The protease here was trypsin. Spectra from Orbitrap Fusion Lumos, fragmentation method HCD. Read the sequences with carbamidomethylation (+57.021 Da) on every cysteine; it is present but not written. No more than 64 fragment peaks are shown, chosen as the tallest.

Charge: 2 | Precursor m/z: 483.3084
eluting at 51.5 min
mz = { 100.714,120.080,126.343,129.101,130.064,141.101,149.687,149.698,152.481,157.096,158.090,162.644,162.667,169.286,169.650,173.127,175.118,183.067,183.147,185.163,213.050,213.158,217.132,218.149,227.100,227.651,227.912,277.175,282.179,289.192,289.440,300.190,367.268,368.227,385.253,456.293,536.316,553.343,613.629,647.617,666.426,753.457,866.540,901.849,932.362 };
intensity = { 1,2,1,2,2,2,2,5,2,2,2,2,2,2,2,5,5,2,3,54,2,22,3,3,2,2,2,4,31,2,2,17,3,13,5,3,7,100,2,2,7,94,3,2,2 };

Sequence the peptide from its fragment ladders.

Converting the precursor at m/z 483.3084 (2+) to neutral mass gives 964.602 Da.

The y series goes from the C-terminus, and its starting value is water plus a proton (19.018):
y1 175.118: +156.100 = R
y3 385.253: +210.135 = a mass that would fit L/I + P
y4 456.293: +71.040 = A
y5 553.343: +97.050 = P
y6 666.426: +113.083 = L/I
y7 753.457: +87.031 = S
y8 866.540: +113.083 = L/I
From the end of the y ladder to the whole peptide (MH+): 99.07 = V

b ladder (N-terminus first), start = proton (1.007):
b2 213.158: +212.151 = a mass that would fit L/I + V
b3 300.190: +87.032 = S

From these steps alone: VLSLPA[210.135]R. L = Leu or Ile.

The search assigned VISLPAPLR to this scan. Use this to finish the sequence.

210.135 = PL (calculated 210.137)
The whole peptide comes to 964.607 Da, against 964.602 measured.

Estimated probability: 0.99
Annotated peaks:
y1+ 175.12
y3+ 385.25
y4+ 456.29
y5+ 553.34
y5++ 277.18
y6+ 666.43
y7+ 753.46
y8+ 866.54
b2+ 213.16
b3+ 300.19
y1-NH3+ 158.09
y3-NH3+ 368.23
y5-NH3+ 536.32
b3-H2O+ 282.18
a2+ 185.16